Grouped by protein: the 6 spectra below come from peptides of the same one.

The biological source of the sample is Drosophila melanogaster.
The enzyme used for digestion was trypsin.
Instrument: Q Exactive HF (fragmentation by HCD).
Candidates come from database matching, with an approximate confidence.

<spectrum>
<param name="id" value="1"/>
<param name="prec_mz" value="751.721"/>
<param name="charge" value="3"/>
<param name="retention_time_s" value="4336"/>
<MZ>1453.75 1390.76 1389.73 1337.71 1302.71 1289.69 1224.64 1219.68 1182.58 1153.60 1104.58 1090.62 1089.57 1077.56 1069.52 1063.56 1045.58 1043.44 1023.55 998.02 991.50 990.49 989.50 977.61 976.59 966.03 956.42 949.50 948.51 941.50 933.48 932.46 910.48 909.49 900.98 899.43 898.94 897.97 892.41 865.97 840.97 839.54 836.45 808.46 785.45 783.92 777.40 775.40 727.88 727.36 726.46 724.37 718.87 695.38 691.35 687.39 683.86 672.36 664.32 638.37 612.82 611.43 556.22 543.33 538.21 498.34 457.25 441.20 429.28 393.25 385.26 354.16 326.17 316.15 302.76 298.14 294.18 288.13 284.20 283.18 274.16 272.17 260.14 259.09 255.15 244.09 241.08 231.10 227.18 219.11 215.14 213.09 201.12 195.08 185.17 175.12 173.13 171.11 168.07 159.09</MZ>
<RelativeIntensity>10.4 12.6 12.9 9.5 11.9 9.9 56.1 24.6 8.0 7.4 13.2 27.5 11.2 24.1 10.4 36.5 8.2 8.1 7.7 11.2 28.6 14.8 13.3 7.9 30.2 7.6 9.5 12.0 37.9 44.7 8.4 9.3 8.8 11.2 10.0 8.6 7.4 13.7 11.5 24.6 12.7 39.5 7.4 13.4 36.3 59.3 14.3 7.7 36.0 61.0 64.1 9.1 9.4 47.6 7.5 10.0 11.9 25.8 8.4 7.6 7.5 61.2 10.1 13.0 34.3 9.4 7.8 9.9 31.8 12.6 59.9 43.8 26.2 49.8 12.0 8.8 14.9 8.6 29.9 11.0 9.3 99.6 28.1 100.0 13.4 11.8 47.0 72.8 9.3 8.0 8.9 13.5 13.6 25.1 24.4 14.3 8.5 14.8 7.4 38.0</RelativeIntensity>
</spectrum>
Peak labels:
y1 175.12
y2 272.17
y3 385.26
y4 498.34
y5 611.43
y6 726.46
y7 839.54
y8 976.59
y9 1090.62
y10 1219.68
y11++ 683.86
y12 1453.75
y13++ 783.92
y15++ 897.97
y16++ 941.50
y17++ 998.02
b2 259.09
b17++ 991.50
y2-NH3 255.15
y11-CH4SO 1302.71
y12-NH3++ 718.87
y13-NH3++ 775.40
y15-CH4SO++ 865.97
y16-CH4SO++ 909.49
y17-CH4SO++ 966.03
b2-H2O 241.08
b3-H2O 354.16
b4-H2O 441.20
b5-H2O 556.22
a2 231.10
int(IS-CO) 173.13
int(IS) 201.12
int(LL) 227.18
int(EN) 244.09
int(ISD-H2O) 298.14
int(ISD) 316.15
Top candidate: EEISDLLSM[Oxidation]ENHIDLIIPR
Match probability: 0.99
Also possible: nothing close

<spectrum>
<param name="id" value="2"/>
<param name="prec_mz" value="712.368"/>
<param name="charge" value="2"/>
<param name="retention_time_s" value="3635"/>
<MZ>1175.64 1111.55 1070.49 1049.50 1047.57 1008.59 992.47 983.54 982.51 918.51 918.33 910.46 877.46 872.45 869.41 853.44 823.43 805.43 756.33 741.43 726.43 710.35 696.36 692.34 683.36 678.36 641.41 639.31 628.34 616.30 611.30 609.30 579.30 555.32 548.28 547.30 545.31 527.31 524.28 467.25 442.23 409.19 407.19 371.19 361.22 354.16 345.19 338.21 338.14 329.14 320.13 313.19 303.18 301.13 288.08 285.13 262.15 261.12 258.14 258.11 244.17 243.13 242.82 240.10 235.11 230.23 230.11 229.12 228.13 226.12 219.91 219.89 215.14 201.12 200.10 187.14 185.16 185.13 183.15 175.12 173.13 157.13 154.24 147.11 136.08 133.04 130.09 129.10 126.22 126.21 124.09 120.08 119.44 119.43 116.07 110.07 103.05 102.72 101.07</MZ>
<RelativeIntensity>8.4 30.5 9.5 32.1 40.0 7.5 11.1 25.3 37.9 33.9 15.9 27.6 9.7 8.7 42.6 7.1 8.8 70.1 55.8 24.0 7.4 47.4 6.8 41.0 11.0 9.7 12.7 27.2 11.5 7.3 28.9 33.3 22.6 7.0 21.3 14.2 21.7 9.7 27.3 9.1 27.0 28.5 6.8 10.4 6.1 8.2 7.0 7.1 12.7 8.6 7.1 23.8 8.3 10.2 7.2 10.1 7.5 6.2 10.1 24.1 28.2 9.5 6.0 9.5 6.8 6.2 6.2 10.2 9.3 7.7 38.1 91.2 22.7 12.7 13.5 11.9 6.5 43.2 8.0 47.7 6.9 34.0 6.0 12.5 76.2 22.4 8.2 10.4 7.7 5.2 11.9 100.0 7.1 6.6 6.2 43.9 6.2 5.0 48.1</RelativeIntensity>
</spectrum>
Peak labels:
y1 175.12
y3 409.19
y5 609.30
y6 756.33
y8 982.51
y9 1111.55
b2 185.13
b3 313.19
b4 442.23
y3-CH4SO 345.19
y5-CH4SO 545.31
y7-CH4SO 805.43
y8-CH4SO 918.51
y10-H2O++ 611.30
a2 157.13
int(AQE) 329.14
int(QEL) 371.19
immonium Q 101.07
Top candidate: LAQELLM[Oxidation]SLSM[Oxidation]R
Match probability: 0.99
Also possible: nothing close
Further peaks fit a co-eluting peptide: FHTSASGDDFC[Carbamidomethyl]SLADYVSR [z=3] - y2 262.15, b2 285.13, y4 524.28, y5 639.31, y6 710.35, y7 823.43, y8 910.46, y9 1070.49

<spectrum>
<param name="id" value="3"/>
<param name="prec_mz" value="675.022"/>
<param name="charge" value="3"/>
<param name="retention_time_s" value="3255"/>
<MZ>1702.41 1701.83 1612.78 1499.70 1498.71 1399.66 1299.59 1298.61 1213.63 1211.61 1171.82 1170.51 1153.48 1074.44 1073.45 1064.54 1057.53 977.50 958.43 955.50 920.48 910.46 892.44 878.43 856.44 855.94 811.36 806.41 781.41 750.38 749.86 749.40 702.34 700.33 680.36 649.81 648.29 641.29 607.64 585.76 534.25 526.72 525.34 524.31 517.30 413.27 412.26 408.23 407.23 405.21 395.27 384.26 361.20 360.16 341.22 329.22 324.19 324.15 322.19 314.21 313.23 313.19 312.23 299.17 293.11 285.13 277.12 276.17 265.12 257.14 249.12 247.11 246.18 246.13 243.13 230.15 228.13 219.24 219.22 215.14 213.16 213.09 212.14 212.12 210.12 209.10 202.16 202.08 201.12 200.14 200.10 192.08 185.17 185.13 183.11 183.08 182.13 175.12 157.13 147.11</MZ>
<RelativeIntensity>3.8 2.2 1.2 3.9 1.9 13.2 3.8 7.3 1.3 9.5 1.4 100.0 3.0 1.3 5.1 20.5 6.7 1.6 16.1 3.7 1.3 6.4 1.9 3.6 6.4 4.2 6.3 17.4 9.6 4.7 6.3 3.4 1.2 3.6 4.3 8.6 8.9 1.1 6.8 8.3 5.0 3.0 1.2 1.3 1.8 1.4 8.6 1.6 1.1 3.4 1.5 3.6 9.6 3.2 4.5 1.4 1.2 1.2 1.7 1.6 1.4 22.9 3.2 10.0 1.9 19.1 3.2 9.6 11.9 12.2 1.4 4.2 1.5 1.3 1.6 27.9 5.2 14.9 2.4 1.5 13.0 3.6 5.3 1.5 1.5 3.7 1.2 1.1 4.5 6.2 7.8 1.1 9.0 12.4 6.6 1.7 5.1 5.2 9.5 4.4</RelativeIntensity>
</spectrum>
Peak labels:
y1 175.12
y2 276.17
y3 405.21
y4 534.25
y5 648.29
y6 811.36
y7 958.43
y8 1073.45
y9 1170.51
y9++ 585.76
y10 1298.61
y10++ 649.81
y11 1399.66
y11++ 700.33
y12 1498.71
y12++ 749.86
y13++ 806.41
y14++ 855.94
y16++ 955.50
b2 185.13
b3 313.19
b4 412.26
b5 525.34
y9-NH3 1153.48
y10-NH3++ 641.29
b10-H2O++ 524.31
a2 157.13
a4 384.26
int(VT-H2O) 183.11
int(VL-CO) 185.17
int(AQ) 200.10
int(QV-CO) 200.14
int(VT) 201.12
int(TK-CO) 202.16
int(TK-H2O) 212.14
int(PD) 213.09
int(VL) 213.16
int(QV) 228.13
int(TK) 230.15
int(AQV) 299.17
int(VLV) 312.23
int(LVT) 314.21
int(VTK) 329.22
int(QVL) 341.22
int(PDF) 360.16
y14++ isotope 856.44
Top candidate: IAQVLVTKPDFYNEETR
Match probability: 0.99
Also possible: nothing close

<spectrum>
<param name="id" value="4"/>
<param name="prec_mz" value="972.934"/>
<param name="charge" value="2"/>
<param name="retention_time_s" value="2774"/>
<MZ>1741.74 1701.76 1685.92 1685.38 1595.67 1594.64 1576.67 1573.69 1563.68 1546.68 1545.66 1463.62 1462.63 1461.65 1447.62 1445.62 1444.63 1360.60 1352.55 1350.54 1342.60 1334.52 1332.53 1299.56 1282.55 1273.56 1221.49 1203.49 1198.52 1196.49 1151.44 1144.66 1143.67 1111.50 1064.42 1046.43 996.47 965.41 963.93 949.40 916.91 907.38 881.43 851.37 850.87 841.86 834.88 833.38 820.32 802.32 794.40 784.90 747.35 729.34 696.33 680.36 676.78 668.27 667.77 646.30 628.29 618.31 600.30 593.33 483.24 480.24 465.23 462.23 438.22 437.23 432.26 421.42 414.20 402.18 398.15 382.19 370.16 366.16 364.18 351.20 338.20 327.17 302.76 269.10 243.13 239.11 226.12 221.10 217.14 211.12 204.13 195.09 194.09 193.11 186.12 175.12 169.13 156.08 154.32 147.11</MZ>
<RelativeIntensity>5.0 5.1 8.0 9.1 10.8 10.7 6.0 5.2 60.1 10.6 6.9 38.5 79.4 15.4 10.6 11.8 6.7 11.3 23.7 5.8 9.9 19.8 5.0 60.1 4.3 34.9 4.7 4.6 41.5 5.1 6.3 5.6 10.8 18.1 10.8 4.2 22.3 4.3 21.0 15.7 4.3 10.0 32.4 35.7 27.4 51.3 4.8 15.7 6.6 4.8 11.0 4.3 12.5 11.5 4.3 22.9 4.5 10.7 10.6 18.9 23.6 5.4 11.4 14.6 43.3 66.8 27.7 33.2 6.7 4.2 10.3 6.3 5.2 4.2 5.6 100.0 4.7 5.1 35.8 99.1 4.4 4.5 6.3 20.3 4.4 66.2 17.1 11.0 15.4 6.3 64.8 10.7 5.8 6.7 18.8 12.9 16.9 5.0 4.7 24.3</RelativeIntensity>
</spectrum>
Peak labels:
y1 147.11
y2 204.13
y3 351.20
y4 480.24
y5 593.33
y6 680.36
y7 794.40
y8 881.43
y9 996.47
y10 1111.50
y11 1198.52
y12 1299.56
y13 1462.63
y14 1563.68
y15++ 850.87
b3 382.19
b4 483.24
b5 646.30
b6 747.35
b8 949.40
b9 1064.42
b12 1352.55
b12++ 676.78
b14 1594.64
b15 1741.74
y2-H2O 186.12
y4-H2O 462.23
y12-NH3 1282.55
y13-H2O 1444.63
y13-NH3 1445.62
y14-H2O 1545.66
y15-H2O++ 841.86
y16-H2O++ 907.38
b3-H2O 364.18
b4-H2O 465.23
b5-H2O 628.29
b6-H2O 729.34
b9-H2O 1046.43
b12-H2O 1334.52
b12-H2O++ 667.77
b12-NH3++ 668.27
b13-H2O 1447.62
b14-H2O 1576.67
a2 217.14
parent-H2O++ 963.93
int(HT-CO) 211.12
int(HT-H2O) 221.10
int(HT) 239.11
int(IE) 243.13
int(MH) 269.10
int(HTY) 402.18
y15++ isotope 851.37
Top candidate: LMHTYTSDDSNSIEFGK
Match probability: 0.99
Also possible: nothing close

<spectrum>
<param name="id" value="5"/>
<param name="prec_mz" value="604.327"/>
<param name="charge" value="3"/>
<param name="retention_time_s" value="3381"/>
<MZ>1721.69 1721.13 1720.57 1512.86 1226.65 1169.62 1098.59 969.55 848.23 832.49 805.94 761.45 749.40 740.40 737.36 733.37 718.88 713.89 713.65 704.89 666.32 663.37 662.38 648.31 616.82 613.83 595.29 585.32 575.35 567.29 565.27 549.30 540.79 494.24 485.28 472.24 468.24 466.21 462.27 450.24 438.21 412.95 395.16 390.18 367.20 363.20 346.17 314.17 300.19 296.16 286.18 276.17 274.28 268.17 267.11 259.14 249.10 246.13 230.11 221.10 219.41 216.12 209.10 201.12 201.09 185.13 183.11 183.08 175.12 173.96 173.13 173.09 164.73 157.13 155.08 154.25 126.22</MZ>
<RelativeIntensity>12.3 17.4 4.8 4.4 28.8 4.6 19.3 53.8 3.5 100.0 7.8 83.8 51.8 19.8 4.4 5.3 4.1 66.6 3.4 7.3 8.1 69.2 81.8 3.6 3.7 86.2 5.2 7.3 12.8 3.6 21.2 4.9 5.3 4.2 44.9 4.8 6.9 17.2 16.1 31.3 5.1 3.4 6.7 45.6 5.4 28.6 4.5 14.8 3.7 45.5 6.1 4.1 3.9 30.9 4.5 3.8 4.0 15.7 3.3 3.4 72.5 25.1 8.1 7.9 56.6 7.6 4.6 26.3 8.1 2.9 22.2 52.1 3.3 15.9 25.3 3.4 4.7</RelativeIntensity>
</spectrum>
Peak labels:
y1 175.12
y2 276.17
y3 363.20
y4 462.27
y5 575.35
y6 662.38
y7 761.45
y8 832.49
y9 969.55
y9++ 485.28
y10 1098.59
y11 1169.62
y12 1226.65
y12++ 613.83
y13++ 663.37
y14++ 713.89
y15++ 749.40
y16++ 805.94
b2 201.09
b3 314.17
y2-NH3 259.14
y3-NH3 346.17
y10-H2O++ 540.79
y14-H2O++ 704.89
y15-H2O++ 740.40
b2-H2O 183.08
b3-H2O 296.16
b4-H2O 367.20
b5-H2O 468.24
a2 173.09
a3 286.18
int(AL-CO) 157.13
int(TV-CO) 173.13
int(TV-H2O) 183.11
int(AL) 185.13
int(TV) 201.12
int(HA) 209.10
int(EH-H2O) 249.10
int(EH) 267.11
int(VSL) 300.19
Top candidate: EALATVGAEHAVSLVSTR
Match probability: 0.99
Also possible: nothing close

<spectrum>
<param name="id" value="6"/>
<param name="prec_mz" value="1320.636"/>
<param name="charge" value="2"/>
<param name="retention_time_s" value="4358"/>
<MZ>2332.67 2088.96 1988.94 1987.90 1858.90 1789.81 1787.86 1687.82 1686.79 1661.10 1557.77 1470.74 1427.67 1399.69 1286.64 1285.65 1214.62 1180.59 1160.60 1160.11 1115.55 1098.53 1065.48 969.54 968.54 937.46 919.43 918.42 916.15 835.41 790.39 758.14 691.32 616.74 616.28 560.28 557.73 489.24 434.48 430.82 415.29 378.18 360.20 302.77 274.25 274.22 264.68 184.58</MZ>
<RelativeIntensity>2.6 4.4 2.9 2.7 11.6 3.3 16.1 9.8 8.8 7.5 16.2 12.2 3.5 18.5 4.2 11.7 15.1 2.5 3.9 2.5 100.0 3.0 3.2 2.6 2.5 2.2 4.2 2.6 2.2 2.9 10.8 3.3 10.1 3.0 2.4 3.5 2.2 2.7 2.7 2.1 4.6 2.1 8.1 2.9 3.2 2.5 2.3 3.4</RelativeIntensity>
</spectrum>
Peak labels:
y3 360.20
y4 489.24
y5 560.28
y6 691.32
y7 790.39
y8 919.43
y10 1115.55
y11 1214.62
y12 1285.65
y13 1399.69
y14 1470.74
y15 1557.77
y16 1686.79
y17 1787.86
y18 1858.90
y19 1987.90
y20 2088.96
y10-NH3 1098.53
b8-H2O 835.41
b10-H2O 1065.48
Top candidate: VGTFFTEATESANAVPVEVMAENAR
Match probability: 0.99
Also possible: nothing close

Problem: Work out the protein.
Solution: Delta-1-pyrroline-5-carboxylate synthase (P5CS, Q9VNW6).

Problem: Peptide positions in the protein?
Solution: LAQELLMSLSMR (113-124), IAQVLVTKPDFYNEETR (168-184), LMHTYTSDDSNSIEFGK (270-286), VGTFFTEATESANAVPVEVMAENAR (332-356), EALATVGAEHAVSLVSTR (508-525), EEISDLLSMENHIDLIIPR (526-544).

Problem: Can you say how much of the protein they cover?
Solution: Together they cover 108 out of 776 residues (14%).